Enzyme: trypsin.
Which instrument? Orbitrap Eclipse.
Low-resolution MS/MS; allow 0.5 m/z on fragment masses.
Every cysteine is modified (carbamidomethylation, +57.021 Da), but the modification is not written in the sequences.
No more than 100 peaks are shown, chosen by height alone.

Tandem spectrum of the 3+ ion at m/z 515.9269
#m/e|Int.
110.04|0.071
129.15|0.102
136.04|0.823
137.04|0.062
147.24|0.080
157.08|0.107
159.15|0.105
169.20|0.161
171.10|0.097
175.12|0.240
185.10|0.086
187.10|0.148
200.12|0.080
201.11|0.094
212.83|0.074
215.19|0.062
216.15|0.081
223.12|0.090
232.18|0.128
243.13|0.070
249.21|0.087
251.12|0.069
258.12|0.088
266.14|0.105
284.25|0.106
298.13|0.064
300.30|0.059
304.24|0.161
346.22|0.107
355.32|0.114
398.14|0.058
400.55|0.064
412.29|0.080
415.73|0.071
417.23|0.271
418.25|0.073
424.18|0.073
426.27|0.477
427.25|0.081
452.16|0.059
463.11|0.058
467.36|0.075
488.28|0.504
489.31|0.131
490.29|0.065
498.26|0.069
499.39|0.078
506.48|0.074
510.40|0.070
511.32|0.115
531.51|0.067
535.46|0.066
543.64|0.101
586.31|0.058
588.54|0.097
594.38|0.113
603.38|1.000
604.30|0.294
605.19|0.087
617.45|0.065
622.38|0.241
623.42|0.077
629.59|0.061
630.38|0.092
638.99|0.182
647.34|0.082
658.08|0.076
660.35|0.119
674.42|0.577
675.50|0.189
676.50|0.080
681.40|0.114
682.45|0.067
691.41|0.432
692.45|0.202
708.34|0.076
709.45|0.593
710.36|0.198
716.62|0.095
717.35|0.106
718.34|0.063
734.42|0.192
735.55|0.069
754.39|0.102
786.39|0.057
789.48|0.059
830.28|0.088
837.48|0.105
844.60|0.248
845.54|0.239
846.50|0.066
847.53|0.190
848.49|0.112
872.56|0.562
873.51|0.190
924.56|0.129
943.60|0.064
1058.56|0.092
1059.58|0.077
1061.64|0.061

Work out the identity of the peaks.
175.12 is y1+ +R | 304.24 is y2+ +E | 417.23 is y3+ +L | 488.28 is y4+ +A | 603.38 is y5+ +D | 674.42 is y6+ +A | 837.48 is y7+ +Y | 924.56 is y8+ +S | 638.99 is y11++ +RPV | 426.27 is b4+ | 622.38 is b6+ +PV | 709.45 is b7+ +S | 355.32 is b7++ | 872.56 is b8+ +Y | 943.60 is b9+ +A | 1058.56 is b10+ +D | 586.31 is y5-NH3+ | 691.41 is b7-H2O+ | 346.22 is b7-H2O++ | 171.10 is a2+ | 594.38 is a6+ | 136.04 is immonium Y | 418.25 is y3+ 13C | 427.25 is b4+ 13C | 489.31 is y4+ 13C | 604.30 is y5+ 13C | 623.42 is b6+ 13C | 675.50 is y6+ 13C | 692.45 is b7-H2O+ 13C | 710.36 is b7+ 13C | 873.51 is b8+ 13C | 1059.58 is b10+ 13C

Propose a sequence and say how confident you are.
[Gln->pyro-Glu]-QSARPVSYADALER
Confidence in the match: 99%
Next best: none